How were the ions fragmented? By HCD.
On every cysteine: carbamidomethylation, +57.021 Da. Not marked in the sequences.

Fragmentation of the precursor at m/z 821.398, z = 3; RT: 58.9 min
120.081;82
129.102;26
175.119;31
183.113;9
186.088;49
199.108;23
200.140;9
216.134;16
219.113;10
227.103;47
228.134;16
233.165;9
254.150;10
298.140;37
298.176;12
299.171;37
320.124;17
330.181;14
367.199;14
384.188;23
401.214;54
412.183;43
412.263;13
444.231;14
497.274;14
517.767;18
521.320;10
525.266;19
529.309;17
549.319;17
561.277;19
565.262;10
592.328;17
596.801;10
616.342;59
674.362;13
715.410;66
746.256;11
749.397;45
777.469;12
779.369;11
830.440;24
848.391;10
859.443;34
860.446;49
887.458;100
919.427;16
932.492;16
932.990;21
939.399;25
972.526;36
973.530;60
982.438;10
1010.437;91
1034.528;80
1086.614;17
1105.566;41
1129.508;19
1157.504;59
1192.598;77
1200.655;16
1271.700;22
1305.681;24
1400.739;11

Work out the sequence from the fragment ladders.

The precursor at m/z 821.398, charge 3+, has a neutral mass of 2461.172 Da.

Reading the y ions from the C-terminus, with water plus a proton (19.018) as the start:
y1 175.119: +156.101 = R
y3 401.214: +226.095 = a gap consistent with E + P
y4 529.309: +128.095 = K
y5 616.342: +87.033 = S
y6 715.410: +99.068 = V
y7 830.440: +115.030 = D
y8 887.458: +57.018 = G
y9 1034.528: +147.070 = F
y10 1105.566: +71.038 = A
y11 1192.598: +87.032 = S
y12 1305.681: +113.083 = L/I
MH+ - last y ion: 1156.50 = an unread stretch

b series, reading in from the N-terminus, initial value a proton (1.007):
b2 186.088: +185.081 = a gap consistent with A + N, or G + Q
b3 299.171: +113.083 = L/I
b5 549.319: +250.148 = a gap consistent with H + L/I
b7 779.369: +230.050 = tentatively D + D
b8 939.399: +160.030 = C(+57.02)
b9 1010.437: +71.038 = A
b10 1157.504: +147.067 = F

So far the sequence reads [gap 185.081]L[gap 250.148][gap 230.050]CAFLSAFGDVSK[gap 226.095]R, with masses in place of the unread parts. L is written for L/I.

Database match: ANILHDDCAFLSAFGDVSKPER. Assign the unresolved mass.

AN accounts for the 185.081 gap (calc. 185.080).
LH accounts for the 250.148 gap (calc. 250.143).
DD accounts for the 230.050 gap (calc. 230.054).
PE accounts for the 226.095 gap (calc. 226.095).
Whole peptide: calculated 2461.170 Da, measured 2461.172.

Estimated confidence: firm, 99%
What each peak is: imm(F) 120.081, y1 175.119, b2 186.088, internal PE-CO 199.108, internal NI-CO 200.140, internal SK 216.134, internal AF 219.113, internal PE 227.103, internal NI 228.134, b3 299.171, internal FGD 320.124, y3-NH3 384.188, y3 401.214, y8++ 444.231, y9++ 517.767, a5 521.320, y4 529.309, b5 549.319, y11++ 596.801, y5 616.342, y6 715.410, b7 779.369, y7 830.440, y8 887.458, b8 939.399, a9 982.438, b9 1010.437, y9 1034.528, y10 1105.566, a10 1129.508, b10 1157.504, y11 1192.598, y12 1305.681